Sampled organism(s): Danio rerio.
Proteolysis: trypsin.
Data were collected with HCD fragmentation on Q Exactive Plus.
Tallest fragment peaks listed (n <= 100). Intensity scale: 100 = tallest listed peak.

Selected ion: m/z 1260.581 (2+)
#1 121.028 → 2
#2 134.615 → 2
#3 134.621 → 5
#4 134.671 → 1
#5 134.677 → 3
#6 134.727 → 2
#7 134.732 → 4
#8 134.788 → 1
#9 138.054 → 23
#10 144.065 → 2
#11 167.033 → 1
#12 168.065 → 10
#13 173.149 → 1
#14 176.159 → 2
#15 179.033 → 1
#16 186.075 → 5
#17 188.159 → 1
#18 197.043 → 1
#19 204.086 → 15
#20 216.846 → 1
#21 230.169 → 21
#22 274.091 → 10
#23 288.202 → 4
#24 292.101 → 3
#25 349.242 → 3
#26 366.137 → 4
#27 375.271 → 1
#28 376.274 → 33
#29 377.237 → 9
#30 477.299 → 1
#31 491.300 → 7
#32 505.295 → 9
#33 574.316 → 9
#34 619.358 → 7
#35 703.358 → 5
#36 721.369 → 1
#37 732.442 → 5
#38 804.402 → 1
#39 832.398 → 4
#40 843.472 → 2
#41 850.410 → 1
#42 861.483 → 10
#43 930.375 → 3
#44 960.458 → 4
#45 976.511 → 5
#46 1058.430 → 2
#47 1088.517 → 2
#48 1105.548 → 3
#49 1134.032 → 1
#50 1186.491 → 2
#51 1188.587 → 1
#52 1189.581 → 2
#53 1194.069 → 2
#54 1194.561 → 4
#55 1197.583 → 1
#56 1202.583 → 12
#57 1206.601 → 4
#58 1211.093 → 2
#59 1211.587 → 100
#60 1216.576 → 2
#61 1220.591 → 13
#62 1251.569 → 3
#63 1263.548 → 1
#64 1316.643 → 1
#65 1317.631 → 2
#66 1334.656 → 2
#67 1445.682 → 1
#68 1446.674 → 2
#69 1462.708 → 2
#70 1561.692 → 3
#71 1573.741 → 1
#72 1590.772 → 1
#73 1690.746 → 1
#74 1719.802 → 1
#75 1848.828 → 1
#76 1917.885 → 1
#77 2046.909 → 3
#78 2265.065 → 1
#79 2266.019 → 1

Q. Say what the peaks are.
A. [(376.274, "y1"), (491.300, "y2"), (619.358, "y3"), (732.442, "y4"), (861.483, "y5"), (976.511, "y6"), (1105.548, "y7"), (1206.601, "y8"), (1334.656, "y9"), (1462.708, "y10"), (1590.772, "y11"), (1719.802, "y12"), (377.237, "b1"), (505.295, "b2"), (930.375, "b5"), (1058.430, "b6"), (1186.491, "b7"), (843.472, "y5-H2O"), (1188.587, "y8-H2O"), (1189.581, "y8-NH3"), (1316.643, "y9-H2O"), (1445.682, "y10-NH3"), (1573.741, "y11-NH3"), (1917.885, "y14-H3PO4"), (574.316, "b3-H3PO4"), (703.358, "b4-H3PO4"), (832.398, "b5-H3PO4"), (960.458, "b6-H3PO4"), (1088.517, "b7-H3PO4"), (1216.576, "b8-H3PO4"), (1317.631, "b9-H3PO4"), (1446.674, "b10-H3PO4"), (1561.692, "b11-H3PO4"), (2046.909, "b15-H3PO4"), (349.242, "a1"), (477.299, "a2"), (1211.587, "p-H3PO4(2+)"), (1251.569, "p-H2O(2+)"), (230.169, "whole tag")]

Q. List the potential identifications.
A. [+229.1629]-FQS[+79.9663]EEQQQTEDELQDK[+229.1629] (confidence 99%)

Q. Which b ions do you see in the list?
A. b1, b2, b5, b6 and b7.

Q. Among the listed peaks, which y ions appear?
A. y1, y2, y3, y4, y5, y6, y7, y8, y9, y10, y11 and y12.

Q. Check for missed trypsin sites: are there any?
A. The peptide contains none.